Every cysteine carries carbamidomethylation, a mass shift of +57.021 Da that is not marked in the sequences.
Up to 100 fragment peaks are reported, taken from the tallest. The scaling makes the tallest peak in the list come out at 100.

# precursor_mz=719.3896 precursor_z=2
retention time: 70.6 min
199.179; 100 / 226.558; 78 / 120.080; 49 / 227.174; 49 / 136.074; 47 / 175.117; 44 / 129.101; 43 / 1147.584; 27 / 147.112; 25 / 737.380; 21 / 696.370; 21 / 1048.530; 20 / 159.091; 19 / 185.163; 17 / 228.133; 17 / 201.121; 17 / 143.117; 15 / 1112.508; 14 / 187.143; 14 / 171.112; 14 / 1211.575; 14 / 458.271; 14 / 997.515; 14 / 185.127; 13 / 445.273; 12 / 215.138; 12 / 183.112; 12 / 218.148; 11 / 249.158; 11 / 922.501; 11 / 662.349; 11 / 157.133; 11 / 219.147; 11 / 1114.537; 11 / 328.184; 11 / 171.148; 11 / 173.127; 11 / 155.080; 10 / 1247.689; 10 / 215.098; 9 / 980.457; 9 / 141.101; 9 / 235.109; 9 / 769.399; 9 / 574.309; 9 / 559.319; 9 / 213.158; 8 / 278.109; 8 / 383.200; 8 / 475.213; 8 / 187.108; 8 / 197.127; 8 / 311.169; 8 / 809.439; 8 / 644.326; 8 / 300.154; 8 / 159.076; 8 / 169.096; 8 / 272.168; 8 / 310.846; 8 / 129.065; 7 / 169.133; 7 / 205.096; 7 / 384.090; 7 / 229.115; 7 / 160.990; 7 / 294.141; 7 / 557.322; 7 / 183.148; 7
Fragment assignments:
| m/z | ion |
|---|---|
| 147.11 | y(1) |
| 218.15 | y(2) |
| 445.27 | y(5) |
| 574.31 | y(6) |
| 737.38 | y(7) |
| 997.52 | y(9) |
| 1112.51 | y(10) |
| 1211.58 | y(11) |
| 227.17 | b(2) |
| 129.10 | y(1)-H2O |
| 201.12 | y(2)-NH3 |
| 980.46 | y(9)-NH3 |
| 1048.53 | y(10)-CH4SO |
| 1147.58 | y(11)-CH4SO |
| 199.18 | a(2) |
| 228.13 | internal-GGI |
| 328.18 | internal-IVD |
| 136.07 | immonium Y |
Candidate sequences:
1) LIVDLM[Oxidation]YEGGIAK	99%
Mods: oxidation on M6
Molecular formula: C65H108N14O20S
Matched intensity: 41%
Cleavages seen: 8 of 12
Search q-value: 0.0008
Order taken from the database: L5-M6, G9-I11

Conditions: Recorded for this sample: material: tomb wall material. Digestion of the proteins employed trypsin. Instrument | Orbitrap Exploris 480.